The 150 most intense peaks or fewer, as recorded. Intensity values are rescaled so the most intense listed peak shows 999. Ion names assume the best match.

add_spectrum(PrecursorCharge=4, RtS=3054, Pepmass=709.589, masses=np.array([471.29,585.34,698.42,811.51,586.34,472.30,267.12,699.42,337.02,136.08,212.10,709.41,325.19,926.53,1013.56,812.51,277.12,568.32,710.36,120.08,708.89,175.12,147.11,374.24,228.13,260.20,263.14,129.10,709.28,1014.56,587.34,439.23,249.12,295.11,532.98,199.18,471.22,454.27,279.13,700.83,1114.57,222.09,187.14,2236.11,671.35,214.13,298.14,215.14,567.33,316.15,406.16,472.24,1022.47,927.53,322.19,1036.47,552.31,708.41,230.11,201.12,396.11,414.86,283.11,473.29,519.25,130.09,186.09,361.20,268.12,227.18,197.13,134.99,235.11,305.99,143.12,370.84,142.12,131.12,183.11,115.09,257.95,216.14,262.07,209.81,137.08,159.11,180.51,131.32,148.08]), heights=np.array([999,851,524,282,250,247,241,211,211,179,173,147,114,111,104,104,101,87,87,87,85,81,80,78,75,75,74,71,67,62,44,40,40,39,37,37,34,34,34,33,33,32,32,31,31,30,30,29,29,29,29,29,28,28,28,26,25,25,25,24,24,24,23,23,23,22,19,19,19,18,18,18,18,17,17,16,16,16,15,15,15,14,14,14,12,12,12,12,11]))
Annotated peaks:
  147.11 y1+ +K
  260.20 y2+ +L
  374.24 y3+ +N
  471.29 y4+ +P
  585.34 y5+ +N
  698.42 y6+ +L
  811.51 y7+ +L
  926.53 y8+ +D
  1013.56 y9+ +S
  129.10 y1-H2O+
  130.09 y1-NH3+
  454.27 y4-NH3+
  568.32 y5-NH3+
  298.14 b3-NH3+
  187.14 internal-LT-CO
  197.13 internal-VP
  199.18 internal-LL-CO
  212.10 internal-PN
  215.14 internal-LT
  227.18 internal-LL
  228.13 internal-NL
  316.15 internal-SDL
  325.19 internal-LNP
  439.23 internal-LNPN
  136.08 immonium Y
  137.08 immonium Y isotope
  472.30 y4+ isotope
  473.29 y4+ 2nd isotope
  586.34 y5+ isotope
  587.34 y5+ 2nd isotope
  699.42 y6+ isotope
  812.51 y7+ isotope
  927.53 y8+ isotope
  1014.56 y9+ isotope
Best candidate: SNLTPNVPNVC(+57.02)RM(+15.99)YC(+57.02)SDLLNPNLK (confidence 85%); other (confidence 15%)
Elemental formula: C119H195N35O39S3
Calculated mass: 2834.3514 Da
Protein match: Sperm acrosome membrane-associated protein 3 (SPACA3, Q8IXA5)
Position in protein: 152-175
Protein's organism: Homo sapiens
Precursor neutral mass: 2834.327 Da

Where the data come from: Biological source: Homo sapiens. Peptides were fragmented with HCD.